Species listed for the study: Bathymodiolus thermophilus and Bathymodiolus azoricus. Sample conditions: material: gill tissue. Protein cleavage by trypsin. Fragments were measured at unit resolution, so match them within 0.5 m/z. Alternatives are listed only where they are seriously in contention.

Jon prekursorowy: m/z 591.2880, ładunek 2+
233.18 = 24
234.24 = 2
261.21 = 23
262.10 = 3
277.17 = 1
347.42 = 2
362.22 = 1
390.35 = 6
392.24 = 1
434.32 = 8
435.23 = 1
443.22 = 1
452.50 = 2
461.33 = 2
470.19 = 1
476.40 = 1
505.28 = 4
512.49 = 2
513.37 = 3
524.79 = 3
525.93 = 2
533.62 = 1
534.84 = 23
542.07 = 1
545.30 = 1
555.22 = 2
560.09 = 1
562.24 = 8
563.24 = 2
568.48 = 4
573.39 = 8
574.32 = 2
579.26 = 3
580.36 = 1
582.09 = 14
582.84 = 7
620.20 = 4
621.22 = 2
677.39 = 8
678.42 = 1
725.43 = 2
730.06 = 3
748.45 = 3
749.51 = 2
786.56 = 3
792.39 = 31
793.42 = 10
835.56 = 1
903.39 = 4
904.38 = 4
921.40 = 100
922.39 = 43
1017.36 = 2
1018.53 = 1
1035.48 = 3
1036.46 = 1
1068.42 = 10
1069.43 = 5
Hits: {"IFEDDQSTVK": 0.99}
PTMs: none; Molecular formula: C51H80N12O20; Share of listed intensity explained: 82%; Backbone bonds with an ion: 7 of 9; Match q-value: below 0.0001
Matched peaks: y4 = 434.32, y5 = 562.24, y6 = 677.39, y7 = 792.39, y8 = 921.40, y8(2+) = 461.33, y9 = 1068.42, y9(2+) = 534.84, b2 = 261.21, b3 = 390.35, b4 = 505.28, b5 = 620.20, b6 = 748.45, b9 = 1035.48, y8-H2O = 903.39, a2 = 233.18, parent-H2O(2+) = 582.09, y4 13C = 435.23, y5 13C = 563.24, b5 13C = 621.22, y6 13C = 678.42, b6 13C = 749.51, y7 13C = 793.42, y8 13C = 922.39, b9 13C = 1036.46, y9 13C = 1069.43